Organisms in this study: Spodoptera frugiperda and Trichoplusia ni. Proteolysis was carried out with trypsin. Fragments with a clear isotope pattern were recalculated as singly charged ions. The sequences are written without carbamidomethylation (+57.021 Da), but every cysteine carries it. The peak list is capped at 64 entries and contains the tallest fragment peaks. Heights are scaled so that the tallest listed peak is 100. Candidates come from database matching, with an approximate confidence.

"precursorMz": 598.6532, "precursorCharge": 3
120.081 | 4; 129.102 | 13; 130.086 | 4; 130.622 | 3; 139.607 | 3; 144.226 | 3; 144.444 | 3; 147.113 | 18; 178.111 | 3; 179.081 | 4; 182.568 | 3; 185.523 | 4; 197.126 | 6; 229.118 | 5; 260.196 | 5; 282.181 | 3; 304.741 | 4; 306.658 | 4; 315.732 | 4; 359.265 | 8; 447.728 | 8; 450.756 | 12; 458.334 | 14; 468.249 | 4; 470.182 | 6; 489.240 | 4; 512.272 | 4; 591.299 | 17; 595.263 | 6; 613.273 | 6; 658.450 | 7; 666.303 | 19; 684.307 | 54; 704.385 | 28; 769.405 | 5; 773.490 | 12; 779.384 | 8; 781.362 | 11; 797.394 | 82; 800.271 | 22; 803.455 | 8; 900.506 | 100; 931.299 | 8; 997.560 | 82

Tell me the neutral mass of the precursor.
1792.938 Da, where the mass equals 3 times (m/z − 1.00728).

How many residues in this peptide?
Residue count: 16.

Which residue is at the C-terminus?
Residue: lysine (K).

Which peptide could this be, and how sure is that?
EFQHAALPPVLSDLEK, 98%

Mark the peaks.
imm(F) at 120.08, y1-H2O+ at 129.10, y1-NH3+ at 130.09, y1+ at 147.11, int. DL at 229.12, int. ALP at 282.18, b8++ at 447.73, y8++ at 450.76, int. PVLSD at 512.27, y5+ at 591.30, b5-H2O+ at 595.26, b5+ at 613.27, b6-H2O+ at 666.30, b6+ at 684.31, y6+ at 704.39, a7+ at 769.41, b7-H2O+ at 779.38, b7+ at 797.39, y7+ at 803.46, y8+ at 900.51, y9+ at 997.56

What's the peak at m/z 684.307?
The peak at m/z 684.307 comes from b6+, that is, the first 6 residues (EFQHAA), charge 1+.